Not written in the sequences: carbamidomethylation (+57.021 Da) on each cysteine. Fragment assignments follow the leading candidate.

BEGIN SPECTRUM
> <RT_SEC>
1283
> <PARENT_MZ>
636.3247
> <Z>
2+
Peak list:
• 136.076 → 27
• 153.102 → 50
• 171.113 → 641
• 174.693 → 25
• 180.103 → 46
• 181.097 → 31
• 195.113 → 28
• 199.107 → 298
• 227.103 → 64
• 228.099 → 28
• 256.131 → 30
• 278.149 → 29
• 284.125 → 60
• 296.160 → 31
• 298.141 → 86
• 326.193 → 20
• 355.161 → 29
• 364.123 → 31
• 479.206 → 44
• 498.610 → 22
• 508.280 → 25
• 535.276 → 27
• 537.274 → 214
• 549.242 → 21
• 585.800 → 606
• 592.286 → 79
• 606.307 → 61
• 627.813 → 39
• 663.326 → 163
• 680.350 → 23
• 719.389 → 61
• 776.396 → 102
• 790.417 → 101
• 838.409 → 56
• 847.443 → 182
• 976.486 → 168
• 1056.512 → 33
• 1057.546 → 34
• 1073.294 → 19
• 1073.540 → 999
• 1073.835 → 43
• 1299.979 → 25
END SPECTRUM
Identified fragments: none
Peptide candidates: unassigned

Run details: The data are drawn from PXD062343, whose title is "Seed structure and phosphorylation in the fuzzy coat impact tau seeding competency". Taxon: Homo sapiens. The sample: treatment: GSK3 beta + SAPK4 (MAPK13) + CK1 delta kinases. Proteins were digested with trypsin. Instrument: Orbitrap Exploris 480, HCD.